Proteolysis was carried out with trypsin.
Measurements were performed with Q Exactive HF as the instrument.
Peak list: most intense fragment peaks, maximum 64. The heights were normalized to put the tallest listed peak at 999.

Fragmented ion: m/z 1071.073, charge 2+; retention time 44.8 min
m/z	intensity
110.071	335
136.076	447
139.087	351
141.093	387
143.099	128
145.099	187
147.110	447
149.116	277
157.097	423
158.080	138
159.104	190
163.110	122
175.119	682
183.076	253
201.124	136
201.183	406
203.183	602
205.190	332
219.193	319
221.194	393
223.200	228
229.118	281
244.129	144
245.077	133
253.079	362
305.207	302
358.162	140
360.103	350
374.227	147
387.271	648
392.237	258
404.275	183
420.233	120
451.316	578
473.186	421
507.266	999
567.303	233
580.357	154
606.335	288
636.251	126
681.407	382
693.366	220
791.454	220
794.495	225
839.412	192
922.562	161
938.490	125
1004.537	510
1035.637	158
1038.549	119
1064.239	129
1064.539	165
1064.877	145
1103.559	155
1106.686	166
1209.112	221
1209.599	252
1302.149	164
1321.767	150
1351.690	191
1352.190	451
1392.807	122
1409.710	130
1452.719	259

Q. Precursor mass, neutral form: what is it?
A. Multiplying (m/z − 1.00728) by 2 gives a neutral mass of 2140.131 Da.

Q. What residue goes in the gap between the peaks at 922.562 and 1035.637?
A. The distance between the peaks is 113.075, which fits the residue mass of leucine or isoleucine (L/I), 113.084.

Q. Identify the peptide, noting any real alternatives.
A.
1. IDEDLYASQALQITEK(itraq8) | 99%

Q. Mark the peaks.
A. {"451.316": "y1", "580.357": "y2", "681.407": "y3", "794.495": "y4", "922.562": "y5", "1035.637": "y6", "1106.686": "y7", "1321.767": "y9", "1392.807": "y10", "229.118": "b2", "358.162": "b3", "473.186": "b4", "201.124": "a2", "136.076": "Y immonium"}